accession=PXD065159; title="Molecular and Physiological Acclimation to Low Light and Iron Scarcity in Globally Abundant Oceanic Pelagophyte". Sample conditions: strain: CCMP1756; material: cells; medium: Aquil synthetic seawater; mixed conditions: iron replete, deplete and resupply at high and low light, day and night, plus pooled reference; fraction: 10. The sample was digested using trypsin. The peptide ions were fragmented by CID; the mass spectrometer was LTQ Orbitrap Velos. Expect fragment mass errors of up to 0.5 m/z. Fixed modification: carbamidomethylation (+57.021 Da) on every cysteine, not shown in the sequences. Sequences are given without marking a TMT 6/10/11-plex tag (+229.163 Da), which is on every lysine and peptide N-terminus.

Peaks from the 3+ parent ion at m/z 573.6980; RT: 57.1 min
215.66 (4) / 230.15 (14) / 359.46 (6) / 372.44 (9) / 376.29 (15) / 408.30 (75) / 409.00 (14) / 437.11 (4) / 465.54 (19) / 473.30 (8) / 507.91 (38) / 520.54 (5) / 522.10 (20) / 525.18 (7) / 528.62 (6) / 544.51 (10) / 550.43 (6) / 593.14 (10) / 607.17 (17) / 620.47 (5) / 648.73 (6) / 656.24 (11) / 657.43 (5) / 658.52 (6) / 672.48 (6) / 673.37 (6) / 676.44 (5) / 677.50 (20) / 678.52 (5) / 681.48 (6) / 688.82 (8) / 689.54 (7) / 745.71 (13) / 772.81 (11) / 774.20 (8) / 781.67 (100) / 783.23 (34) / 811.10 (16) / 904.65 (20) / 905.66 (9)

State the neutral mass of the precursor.
The value is 1718.072 Da, the product of (m/z − 1.00728) and 3.

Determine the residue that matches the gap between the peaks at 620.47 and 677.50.
It works out to 57.03, which fits glycine (G) (residue mass 57.02).

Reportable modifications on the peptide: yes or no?
No.

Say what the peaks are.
{"376.29": "y(1)", "620.47": "y(3)", "677.50": "y(4)", "904.65": "y(7)", "408.30": "b(3)^2", "437.11": "b(4)^2", "465.54": "b(5)^2", "522.10": "b(6)^2", "550.43": "b(7)^2", "607.17": "b(8)^2", "678.52": "y(4) isotope", "905.66": "y(7) isotope"}

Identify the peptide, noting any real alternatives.
LKDGGLGLMK, probability 0.99

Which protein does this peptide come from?
Thioredoxin domain-containing protein (PECAL_3P27390, A0A8J2SHJ8), residues 427 to 436.

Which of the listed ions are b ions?
b3, b4, b5, b6, b7 and b8.